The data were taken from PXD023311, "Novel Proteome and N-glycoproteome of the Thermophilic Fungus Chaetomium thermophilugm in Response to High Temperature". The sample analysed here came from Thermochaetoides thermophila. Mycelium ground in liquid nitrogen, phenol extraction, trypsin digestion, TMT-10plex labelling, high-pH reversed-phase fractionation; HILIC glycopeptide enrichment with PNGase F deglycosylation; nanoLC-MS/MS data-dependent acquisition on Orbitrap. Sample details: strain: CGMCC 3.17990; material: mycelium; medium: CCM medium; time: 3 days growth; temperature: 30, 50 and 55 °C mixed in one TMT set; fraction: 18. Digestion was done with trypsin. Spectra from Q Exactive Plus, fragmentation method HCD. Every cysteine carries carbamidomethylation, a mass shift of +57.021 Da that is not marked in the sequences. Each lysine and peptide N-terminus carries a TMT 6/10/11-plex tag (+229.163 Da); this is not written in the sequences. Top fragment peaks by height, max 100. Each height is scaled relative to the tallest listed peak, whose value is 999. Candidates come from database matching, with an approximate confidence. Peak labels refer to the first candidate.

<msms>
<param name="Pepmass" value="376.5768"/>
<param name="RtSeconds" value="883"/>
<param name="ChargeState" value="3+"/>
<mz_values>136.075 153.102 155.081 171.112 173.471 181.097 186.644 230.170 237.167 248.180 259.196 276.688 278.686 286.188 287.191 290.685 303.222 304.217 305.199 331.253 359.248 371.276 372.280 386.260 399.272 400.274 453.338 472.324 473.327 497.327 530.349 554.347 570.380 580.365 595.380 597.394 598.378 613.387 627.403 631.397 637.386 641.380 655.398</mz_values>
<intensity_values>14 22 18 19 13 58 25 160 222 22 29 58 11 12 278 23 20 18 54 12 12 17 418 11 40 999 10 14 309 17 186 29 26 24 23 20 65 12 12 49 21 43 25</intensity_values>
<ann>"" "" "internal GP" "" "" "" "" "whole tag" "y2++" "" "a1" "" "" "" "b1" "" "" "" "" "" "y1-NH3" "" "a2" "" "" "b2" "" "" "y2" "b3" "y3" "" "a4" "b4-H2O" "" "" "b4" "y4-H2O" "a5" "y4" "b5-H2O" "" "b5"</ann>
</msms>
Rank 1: GIPTGPK 0.99
Modifications: only the fixed ones
Theoretical neutral mass: 1126.7116 Da
Precursor error: -2.7 ppm
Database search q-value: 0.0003
Taxon: Chaetomium thermophilum
Precursor neutral mass: 1126.709 Da
Order taken from the database: P6-K7